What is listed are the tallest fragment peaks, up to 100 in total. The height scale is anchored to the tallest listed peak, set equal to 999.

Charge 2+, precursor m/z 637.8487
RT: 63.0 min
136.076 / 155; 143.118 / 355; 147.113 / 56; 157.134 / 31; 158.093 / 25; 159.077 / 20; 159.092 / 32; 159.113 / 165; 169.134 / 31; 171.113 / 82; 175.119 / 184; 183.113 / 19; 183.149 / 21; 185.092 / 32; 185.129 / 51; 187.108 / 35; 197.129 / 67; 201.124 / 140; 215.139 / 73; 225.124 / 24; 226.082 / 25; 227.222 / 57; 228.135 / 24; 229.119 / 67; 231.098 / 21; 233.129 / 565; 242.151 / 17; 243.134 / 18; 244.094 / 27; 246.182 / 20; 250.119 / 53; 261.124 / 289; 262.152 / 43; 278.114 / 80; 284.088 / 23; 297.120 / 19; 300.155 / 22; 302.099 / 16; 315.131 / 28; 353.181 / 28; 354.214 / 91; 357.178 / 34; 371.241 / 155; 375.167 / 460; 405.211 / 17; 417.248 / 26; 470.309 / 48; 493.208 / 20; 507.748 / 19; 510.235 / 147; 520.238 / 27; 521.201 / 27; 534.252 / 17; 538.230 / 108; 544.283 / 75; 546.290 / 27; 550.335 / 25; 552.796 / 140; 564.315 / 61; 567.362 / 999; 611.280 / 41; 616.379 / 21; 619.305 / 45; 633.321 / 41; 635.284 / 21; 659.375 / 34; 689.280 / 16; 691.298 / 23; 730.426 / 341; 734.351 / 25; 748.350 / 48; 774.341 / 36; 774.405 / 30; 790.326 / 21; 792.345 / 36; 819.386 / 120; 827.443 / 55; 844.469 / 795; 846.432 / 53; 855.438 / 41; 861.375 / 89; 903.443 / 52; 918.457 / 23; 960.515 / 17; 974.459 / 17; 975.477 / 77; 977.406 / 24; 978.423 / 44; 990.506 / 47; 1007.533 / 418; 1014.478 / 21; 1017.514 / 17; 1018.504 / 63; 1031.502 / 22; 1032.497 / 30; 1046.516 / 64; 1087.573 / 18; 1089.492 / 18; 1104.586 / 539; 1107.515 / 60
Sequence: AVPYNYPVPVR
Match probability: 0.99
Other candidates: none in contention
PTMs: none; Formula: C61H91N15O15; Theoretical neutral mass: 1273.6819 Da; Mass error: +0.7 ppm; Explained intensity: 69%; Species: Danio rerio
Peak annotations:
| m/z | ion |
|---|---|
| 136.076 | Y immonium |
| 143.118 | a2 |
| 158.093 | y1-NH3 |
| 169.134 | internal-VP-CO |
| 171.113 | b2 |
| 175.119 | y1 |
| 197.129 | internal-VP |
| 233.129 | internal-PY-CO |
| 250.119 | internal-YN-CO |
| 261.124 | internal-PY |
| 278.114 | internal-YN |
| 354.214 | y3-NH3 |
| 371.241 | y3 |
| 375.167 | internal-PYN |
| 470.309 | y4 |
| 538.230 | internal-PYNY |
| 544.283 | y9-NH3(2+) |
| 550.335 | y5-NH3 |
| 552.796 | y9(2+) |
| 567.362 | y5 |
| 635.284 | internal-PYNYP |
| 730.426 | y6 |
| 734.351 | internal-PYNYPV |
| 827.443 | y7-NH3 |
| 844.469 | y7 |
| 990.506 | y8-NH3 |
| 1007.533 | y8 |
| 1104.586 | y9 |

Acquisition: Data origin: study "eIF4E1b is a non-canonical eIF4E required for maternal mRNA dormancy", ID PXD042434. Derived from Danio rerio. The proteins had been digested by trypsin. Fragmented by HCD.